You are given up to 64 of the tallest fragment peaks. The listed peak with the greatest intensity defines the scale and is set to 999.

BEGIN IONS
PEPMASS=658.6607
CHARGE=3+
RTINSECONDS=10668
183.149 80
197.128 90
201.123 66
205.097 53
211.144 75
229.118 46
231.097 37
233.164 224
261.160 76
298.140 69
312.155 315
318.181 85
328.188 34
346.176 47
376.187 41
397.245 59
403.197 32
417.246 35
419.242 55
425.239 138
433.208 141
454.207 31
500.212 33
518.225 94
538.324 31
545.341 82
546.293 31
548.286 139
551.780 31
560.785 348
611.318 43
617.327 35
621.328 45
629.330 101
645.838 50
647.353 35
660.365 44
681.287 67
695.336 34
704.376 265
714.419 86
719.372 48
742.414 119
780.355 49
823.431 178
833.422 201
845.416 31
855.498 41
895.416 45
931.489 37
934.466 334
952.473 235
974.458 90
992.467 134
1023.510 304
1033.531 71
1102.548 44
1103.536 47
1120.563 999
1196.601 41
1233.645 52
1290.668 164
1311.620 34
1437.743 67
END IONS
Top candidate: FIPGFTDYVTEGVEMLR
Assignment confidence: confident
Calculated monoisotopic mass: 1972.9605 Da
Precursor error: -0.1 ppm
Explained intensity: 25%
Protein's organism: Chlorobaculum tepidum
Precursor neutral mass: 1972.960 Da
Residues the ladder does not order: F1-I2, P3-T6, M15-R17
Peak annotations:
934.466  y8
704.376  y6
233.164  a2
833.422  y7
548.286  y4
518.225  int. PGFTD
261.160  b2
1033.531  y9
681.287  int. PGFTDY
419.242  y3
1196.601  y10
647.353  y5
1311.620  y11
403.197  int. PGFT

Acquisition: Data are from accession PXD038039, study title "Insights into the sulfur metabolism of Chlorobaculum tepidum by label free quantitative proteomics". The sample originates from Chlorobaculum tepidum TLS. Recorded for this sample: material: whole cell lysate; time: 40 hours post incubation. Protease used: trypsin. Fragmented using HCD.